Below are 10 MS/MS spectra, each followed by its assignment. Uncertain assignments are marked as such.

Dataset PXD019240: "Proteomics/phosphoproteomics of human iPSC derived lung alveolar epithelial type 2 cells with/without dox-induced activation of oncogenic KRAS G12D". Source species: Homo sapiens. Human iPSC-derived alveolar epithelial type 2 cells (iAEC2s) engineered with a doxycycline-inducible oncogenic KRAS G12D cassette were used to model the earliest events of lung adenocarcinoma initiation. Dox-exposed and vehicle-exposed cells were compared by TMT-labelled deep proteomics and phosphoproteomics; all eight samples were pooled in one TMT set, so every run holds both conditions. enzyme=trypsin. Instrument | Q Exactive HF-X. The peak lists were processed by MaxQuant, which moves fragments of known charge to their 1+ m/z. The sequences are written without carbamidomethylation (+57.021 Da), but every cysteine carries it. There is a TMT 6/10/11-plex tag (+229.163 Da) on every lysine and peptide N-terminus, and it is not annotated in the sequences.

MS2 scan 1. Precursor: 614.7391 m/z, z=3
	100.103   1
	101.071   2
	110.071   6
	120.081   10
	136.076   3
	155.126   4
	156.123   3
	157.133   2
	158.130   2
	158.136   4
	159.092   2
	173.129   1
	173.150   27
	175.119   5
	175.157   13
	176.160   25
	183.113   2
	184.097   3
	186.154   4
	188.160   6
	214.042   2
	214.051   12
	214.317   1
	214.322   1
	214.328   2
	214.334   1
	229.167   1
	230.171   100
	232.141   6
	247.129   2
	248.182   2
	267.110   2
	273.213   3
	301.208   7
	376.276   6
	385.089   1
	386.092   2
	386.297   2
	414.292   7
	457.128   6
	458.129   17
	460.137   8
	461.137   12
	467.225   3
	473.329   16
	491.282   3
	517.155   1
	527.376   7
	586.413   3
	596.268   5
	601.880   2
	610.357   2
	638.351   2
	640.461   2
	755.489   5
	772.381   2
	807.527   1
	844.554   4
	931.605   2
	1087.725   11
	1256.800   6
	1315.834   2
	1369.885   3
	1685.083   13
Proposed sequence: GKIGETLVLPK (prob. 0.45)
Identified fragments: 230.171 [tag ion], 376.276 [y1], 473.329 [y2], 586.413 [y3], 1256.800 [b8], 1369.885 [b9]

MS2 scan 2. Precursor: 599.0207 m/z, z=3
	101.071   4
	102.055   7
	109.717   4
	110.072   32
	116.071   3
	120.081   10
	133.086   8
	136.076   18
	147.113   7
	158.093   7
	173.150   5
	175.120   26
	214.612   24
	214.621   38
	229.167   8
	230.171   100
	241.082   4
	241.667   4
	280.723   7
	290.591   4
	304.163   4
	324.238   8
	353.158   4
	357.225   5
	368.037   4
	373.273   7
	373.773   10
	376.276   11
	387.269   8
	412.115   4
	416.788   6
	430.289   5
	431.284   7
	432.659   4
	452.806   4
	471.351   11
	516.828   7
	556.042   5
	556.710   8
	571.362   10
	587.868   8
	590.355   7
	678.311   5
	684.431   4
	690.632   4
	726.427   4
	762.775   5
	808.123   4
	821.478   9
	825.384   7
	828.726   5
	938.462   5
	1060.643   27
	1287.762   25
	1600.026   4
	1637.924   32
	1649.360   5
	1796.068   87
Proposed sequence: KSVSAEINYGIR (prob. 0.45)
Identified fragments: 102.055 [Imm-E], 136.076 [Imm-Y], 158.093 [y1-NH3], 175.120 [y1], 230.171 [tag ion], 387.269 [b3^2+], 1060.643 [b6], 1287.762 [b8]

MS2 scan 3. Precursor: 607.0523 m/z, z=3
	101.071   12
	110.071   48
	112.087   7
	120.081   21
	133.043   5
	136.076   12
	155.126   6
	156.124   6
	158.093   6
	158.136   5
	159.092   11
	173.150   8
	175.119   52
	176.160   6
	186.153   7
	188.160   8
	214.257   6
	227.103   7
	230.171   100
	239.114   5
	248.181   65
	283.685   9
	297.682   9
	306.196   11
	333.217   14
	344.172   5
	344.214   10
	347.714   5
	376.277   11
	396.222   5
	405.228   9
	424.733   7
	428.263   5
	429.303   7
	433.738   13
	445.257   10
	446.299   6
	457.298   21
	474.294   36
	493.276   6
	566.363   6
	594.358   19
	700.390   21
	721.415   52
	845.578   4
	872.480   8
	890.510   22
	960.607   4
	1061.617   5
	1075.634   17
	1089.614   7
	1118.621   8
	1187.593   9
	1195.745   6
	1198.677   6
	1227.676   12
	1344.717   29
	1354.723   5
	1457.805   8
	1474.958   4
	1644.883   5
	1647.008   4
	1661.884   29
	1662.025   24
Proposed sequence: no peptide assigned

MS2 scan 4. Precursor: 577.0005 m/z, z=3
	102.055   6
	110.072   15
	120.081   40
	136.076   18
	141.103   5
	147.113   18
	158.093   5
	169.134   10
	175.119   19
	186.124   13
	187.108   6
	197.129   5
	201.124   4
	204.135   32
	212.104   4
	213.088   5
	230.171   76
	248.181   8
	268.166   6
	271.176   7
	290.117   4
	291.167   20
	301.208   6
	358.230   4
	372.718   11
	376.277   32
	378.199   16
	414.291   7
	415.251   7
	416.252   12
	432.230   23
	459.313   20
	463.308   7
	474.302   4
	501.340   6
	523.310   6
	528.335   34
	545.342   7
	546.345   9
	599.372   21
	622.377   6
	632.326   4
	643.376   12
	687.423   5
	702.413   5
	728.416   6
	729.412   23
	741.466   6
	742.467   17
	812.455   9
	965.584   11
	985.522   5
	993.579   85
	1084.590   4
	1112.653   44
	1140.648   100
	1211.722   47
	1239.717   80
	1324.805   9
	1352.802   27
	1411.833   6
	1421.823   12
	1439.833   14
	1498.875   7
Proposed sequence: no reliable match

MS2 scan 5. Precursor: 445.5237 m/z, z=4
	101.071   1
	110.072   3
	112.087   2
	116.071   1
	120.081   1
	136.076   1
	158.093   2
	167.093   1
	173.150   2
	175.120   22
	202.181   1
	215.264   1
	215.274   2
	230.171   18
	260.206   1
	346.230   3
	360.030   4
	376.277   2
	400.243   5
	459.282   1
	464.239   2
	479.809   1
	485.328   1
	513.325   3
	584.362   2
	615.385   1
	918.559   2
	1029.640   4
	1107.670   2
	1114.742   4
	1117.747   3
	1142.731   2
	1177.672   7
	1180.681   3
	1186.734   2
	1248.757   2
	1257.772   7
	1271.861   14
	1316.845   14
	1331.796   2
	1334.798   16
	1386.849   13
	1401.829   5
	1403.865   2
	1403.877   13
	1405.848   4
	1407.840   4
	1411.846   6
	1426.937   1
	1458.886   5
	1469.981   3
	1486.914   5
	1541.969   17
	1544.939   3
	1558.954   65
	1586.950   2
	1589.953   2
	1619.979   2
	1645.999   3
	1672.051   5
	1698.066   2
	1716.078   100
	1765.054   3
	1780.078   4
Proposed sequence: no reliable match

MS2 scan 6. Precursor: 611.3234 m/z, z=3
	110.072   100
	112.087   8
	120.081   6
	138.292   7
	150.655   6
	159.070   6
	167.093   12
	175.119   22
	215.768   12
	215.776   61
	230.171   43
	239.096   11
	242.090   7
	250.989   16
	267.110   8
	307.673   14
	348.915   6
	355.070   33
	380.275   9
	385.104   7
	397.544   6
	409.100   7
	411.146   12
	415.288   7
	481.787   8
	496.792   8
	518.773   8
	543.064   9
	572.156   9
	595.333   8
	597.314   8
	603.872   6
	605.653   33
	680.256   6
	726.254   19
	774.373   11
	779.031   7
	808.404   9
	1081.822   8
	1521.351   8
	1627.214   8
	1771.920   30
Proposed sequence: none found

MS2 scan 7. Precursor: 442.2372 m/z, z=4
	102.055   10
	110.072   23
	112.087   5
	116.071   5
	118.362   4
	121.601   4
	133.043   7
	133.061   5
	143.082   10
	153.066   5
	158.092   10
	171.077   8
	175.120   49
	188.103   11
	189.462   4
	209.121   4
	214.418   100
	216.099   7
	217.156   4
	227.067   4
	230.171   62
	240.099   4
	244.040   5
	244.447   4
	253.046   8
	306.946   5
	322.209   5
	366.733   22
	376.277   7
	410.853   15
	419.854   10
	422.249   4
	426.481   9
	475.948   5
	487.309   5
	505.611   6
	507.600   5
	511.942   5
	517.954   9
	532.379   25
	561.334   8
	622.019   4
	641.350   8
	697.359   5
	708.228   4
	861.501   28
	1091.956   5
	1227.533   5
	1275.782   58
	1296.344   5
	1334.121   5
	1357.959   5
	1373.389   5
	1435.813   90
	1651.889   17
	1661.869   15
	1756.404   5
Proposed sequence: unknown

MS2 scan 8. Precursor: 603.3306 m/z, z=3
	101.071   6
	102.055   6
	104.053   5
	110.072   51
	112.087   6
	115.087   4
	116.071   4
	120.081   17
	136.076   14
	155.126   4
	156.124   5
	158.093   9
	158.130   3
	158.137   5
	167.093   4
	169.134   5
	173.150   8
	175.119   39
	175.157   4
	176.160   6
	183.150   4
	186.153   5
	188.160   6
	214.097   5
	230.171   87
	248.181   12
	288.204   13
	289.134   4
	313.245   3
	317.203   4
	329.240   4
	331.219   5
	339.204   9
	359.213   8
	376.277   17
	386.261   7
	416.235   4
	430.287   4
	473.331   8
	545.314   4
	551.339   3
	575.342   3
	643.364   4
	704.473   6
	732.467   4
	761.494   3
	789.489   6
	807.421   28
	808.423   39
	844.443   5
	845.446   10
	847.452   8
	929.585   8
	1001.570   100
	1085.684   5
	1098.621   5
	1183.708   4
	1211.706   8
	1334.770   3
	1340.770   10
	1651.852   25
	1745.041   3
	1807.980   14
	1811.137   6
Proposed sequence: unassigned

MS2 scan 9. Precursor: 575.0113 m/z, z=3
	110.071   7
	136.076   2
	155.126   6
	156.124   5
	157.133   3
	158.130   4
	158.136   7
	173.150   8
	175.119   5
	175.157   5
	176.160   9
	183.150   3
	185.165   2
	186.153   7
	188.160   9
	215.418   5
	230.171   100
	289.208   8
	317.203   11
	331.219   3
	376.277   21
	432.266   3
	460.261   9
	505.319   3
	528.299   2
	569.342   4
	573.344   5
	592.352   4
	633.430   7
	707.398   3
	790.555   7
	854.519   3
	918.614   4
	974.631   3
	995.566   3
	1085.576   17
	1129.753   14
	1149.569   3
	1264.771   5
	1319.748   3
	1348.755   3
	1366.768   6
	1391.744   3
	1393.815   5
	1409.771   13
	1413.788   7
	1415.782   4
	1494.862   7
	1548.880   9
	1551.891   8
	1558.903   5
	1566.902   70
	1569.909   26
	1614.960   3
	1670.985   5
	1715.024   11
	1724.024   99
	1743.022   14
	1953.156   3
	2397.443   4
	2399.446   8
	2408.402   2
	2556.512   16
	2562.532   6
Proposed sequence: TEISKNSEK (prob. 0.85)
Identified fragments: 230.171 [tag ion], 331.219 [b1], 376.277 [y1], 432.266 [a2], 460.261 [b2], 505.319 [y2], 569.342 [precursor-NH3^3+], 573.344 [b3], 592.352 [y3]

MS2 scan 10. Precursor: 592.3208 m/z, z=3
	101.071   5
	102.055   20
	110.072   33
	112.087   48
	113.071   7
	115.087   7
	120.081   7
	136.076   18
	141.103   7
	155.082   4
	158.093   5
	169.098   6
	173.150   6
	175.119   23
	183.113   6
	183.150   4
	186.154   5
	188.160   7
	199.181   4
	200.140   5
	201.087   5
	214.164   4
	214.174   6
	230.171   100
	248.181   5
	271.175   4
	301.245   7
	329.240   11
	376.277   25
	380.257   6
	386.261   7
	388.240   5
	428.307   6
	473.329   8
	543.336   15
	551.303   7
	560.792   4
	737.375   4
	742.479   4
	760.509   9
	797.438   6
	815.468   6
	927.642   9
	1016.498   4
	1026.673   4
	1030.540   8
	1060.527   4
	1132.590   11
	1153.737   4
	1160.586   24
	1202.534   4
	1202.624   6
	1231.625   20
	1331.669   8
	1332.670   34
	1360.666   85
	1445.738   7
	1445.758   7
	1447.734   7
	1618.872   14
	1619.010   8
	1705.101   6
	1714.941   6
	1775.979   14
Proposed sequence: unassigned